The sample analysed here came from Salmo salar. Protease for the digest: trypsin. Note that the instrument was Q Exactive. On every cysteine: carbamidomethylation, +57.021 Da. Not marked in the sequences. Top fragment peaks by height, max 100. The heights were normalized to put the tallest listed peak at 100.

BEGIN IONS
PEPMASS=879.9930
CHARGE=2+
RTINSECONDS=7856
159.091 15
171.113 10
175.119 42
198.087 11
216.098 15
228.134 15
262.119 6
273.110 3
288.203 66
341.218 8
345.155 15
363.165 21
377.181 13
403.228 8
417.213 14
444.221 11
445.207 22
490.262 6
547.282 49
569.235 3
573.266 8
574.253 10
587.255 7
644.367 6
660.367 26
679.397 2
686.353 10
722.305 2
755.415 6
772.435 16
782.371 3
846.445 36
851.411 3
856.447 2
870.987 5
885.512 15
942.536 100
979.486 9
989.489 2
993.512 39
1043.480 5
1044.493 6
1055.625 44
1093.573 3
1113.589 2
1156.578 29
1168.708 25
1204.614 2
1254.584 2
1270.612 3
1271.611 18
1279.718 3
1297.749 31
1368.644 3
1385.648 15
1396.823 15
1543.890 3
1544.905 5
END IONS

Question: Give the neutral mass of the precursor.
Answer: Mass (neutral) 1757.971 Da, computed as (m/z − 1.00728) × 2.

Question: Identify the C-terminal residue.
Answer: It is arginine (R).

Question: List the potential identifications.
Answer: QSFVELLGLQQLDLR (prob. 99%)

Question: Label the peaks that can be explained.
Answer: internal LG at 171.11, y(1) at 175.12, b(2)-H2O at 198.09, b(2) at 216.10, y(2) at 288.20, b(3)-H2O at 345.16, b(3) at 363.17, y(3) at 403.23, b(4)-H2O at 444.22, b(4)-NH3 at 445.21, b(5)-H2O at 573.27, b(5)-NH3 at 574.25, y(5) at 644.37, b(6)-H2O at 686.35, y(6)-NH3 at 755.42, y(6) at 772.44, b(8)-H2O at 856.45, p-H2O 2+ at 870.99, y(7) at 885.51, y(8) at 942.54, y(9) at 1055.63, y(10) at 1168.71, y(11)-H2O at 1279.72, y(11) at 1297.75, y(12) at 1396.82, y(13) at 1543.89, y(13) iso1 at 1544.91